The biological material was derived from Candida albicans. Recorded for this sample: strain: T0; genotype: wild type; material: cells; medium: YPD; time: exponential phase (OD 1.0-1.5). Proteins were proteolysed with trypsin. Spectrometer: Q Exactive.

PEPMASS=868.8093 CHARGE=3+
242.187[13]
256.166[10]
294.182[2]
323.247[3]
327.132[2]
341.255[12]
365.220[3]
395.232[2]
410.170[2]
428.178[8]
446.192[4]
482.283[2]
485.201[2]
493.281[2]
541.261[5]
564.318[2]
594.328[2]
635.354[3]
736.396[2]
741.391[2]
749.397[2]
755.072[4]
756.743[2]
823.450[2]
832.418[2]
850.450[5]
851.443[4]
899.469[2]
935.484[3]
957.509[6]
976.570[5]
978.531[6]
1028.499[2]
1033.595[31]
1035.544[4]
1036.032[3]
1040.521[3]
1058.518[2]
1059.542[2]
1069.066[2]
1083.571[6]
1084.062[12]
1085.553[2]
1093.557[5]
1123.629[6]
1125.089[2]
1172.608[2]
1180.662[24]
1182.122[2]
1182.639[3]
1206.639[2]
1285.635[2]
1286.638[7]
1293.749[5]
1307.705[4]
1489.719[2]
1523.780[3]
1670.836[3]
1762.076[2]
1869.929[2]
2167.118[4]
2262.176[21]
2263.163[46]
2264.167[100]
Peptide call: LKVPPSIAQFSQ[Deamidated]TLDKNTAAQAFK (0.95)
Calculated mass: 2603.3959 Da
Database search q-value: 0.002
Neutral mass: 2603.406 Da
Residues the ladder does not order: L1-K2, S6-I7, A8-Q9, S11-Q12, F23-K24
Fragment annotation:
m/z 242.187: b2
m/z 294.182: y2
m/z 323.247: b3-H2O
m/z 341.255: b3
m/z 365.220: y3
m/z 395.232: int(PPSI)
m/z 493.281: y4
m/z 564.318: y5
m/z 594.328: int(PPSIAQ)
m/z 635.354: y6
m/z 736.396: y7
m/z 850.450: y8
m/z 935.484: y17^2
m/z 978.531: y9
m/z 1035.544: y19^2
m/z 1084.062: y20^2
m/z 1093.557: y10
m/z 1182.122: y22^2
m/z 1206.639: y11
m/z 1307.705: y12
m/z 1523.780: y14
m/z 1670.836: y15
m/z 1869.929: y17
m/z 2167.118: y20
m/z 2264.167: y21